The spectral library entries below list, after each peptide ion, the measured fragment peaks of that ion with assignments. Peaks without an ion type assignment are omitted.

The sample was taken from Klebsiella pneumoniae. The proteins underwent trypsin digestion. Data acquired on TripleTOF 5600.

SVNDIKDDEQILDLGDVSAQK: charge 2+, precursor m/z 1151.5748
mz=159.112; I=60; ion=a2
mz=187.107; I=57; ion=b2
mz=230.077; I=48; ion=int. ND
mz=257.161; I=29; ion=y2-H2O
mz=258.144; I=40; ion=y2-NH3
mz=275.170; I=19; ion=y2
mz=301.150; I=14; ion=b3
mz=343.161; I=11; ion=int. NDI
mz=346.208; I=39; ion=y3
mz=398.165; I=12; ion=b4-H2O
mz=416.176; I=100; ion=b4
mz=433.241; I=91; ion=y4
mz=472.239; I=11; ion=int. DIKD
mz=501.267; I=12; ion=a5
mz=529.263; I=18; ion=b5
mz=532.312; I=79; ion=y5
mz=647.335; I=16; ion=y6
mz=704.356; I=57; ion=y7
mz=817.442; I=82; ion=y8
mz=887.416; I=13; ion=b8
mz=932.473; I=55; ion=y9
mz=1045.542; I=54; ion=y10
mz=1144.515; I=41; ion=b10
mz=1257.601; I=13; ion=b11
mz=1645.804; I=36; ion=y15
mz=1773.862; I=15; ion=y16
P(correct): 99%

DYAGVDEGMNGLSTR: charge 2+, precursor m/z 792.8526
mz=136.076; I=17; ion=Y immonium
mz=175.119; I=15; ion=y1
mz=251.102; I=100; ion=a2
mz=279.097; I=79; ion=b2
mz=350.132; I=13; ion=b3
mz=363.199; I=23; ion=y3
mz=407.155; I=63; ion=b4
mz=647.347; I=19; ion=y6
mz=835.412; I=65; ion=y8
P(correct): 99%